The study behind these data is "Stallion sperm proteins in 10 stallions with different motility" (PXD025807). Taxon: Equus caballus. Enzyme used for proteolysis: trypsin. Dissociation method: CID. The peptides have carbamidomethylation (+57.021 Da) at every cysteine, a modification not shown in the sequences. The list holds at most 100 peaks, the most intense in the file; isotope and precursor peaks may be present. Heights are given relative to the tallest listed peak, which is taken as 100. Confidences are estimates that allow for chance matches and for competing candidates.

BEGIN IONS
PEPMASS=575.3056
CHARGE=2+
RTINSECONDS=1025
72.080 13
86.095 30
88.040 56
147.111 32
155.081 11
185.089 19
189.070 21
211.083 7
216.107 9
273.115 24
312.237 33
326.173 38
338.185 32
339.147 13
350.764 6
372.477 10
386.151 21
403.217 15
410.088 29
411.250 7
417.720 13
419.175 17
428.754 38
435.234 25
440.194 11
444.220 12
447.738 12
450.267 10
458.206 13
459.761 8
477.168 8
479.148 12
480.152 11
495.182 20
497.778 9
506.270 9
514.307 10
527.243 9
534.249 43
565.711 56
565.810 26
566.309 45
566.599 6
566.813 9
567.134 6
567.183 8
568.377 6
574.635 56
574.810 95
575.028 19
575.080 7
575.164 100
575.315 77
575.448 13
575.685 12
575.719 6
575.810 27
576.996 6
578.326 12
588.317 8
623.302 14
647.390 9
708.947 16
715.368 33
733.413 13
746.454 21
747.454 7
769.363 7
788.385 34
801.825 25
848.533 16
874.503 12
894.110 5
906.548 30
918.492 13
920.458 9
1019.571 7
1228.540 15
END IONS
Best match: MGSQVIVPYR
Reliability: secure
Other possibilities: none
Mods: none
Chemical formula: C51H84N14O14S
Error: -4.0 ppm
Explained intensity: 17%
Backbone bonds with an ion: 6 of 9
Neutral mass: 1148.597 Da
Order not fixed by the main ion series: M1-G2, I6-V7, Y9-R10
Fragment annotation:
566.309 precursor-18(2+)
715.368 b7
338.185 y2
86.095 L/I immonium
435.234 y3
746.454 y6
386.151 b4-18
189.070 b2
72.080 V immonium
874.503 y7
647.390 y5
566.813 precursor-18(2+)+i
747.454 y6+i